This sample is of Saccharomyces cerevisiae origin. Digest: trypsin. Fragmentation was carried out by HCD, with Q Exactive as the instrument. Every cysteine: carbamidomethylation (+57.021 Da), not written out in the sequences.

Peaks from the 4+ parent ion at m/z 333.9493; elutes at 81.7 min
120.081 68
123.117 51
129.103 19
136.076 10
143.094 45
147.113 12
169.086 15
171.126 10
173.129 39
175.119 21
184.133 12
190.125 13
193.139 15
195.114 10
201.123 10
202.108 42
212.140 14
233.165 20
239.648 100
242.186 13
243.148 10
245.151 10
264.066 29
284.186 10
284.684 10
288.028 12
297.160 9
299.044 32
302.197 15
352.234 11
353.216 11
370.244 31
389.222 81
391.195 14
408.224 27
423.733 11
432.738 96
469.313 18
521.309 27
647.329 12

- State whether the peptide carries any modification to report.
  The answer is no.

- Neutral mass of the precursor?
  Evaluating 4 × (m/z − 1.00728) gives 1331.768 Da.

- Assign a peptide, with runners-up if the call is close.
  KLQVSLADFRR - high, 99%

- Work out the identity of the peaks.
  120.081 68 Imm-F
123.117 51 ?
129.103 19 ?
136.076 10 ?
143.094 45 ?
147.113 12 ?
169.086 15 ?
171.126 10 ?
173.129 39 int. SL-CO
175.119 21 y1
184.133 12 ?
190.125 13 ?
193.139 15 ?
195.114 10 ?
201.123 10 int. SL
202.108 42 ?
212.140 14 ?
233.165 20 ?
239.648 100 y3²⁺
242.186 13 b2
243.148 10 ?
245.151 10 ?
264.066 29 ?
284.186 10 ?
284.684 10 ?
288.028 12 ?
297.160 9 y4²⁺
299.044 32 ?
302.197 15 ?
352.234 11 b3-H2O
353.216 11 b3-NH3
370.244 31 b3
389.222 81 y6²⁺
391.195 14 ?
408.224 27 ?
423.733 11 y7-H2O²⁺
432.738 96 y7²⁺
469.313 18 b4
521.309 27 ?
647.329 12 y5-NH3

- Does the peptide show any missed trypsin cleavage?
  2 skipped, after K1 and R10.

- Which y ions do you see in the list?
  y1, y3, y4, y6 and y7.

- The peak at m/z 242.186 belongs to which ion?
  You are looking at b2 at m/z 242.186, which corresponds to the first 2 residues (KL), charge 1+.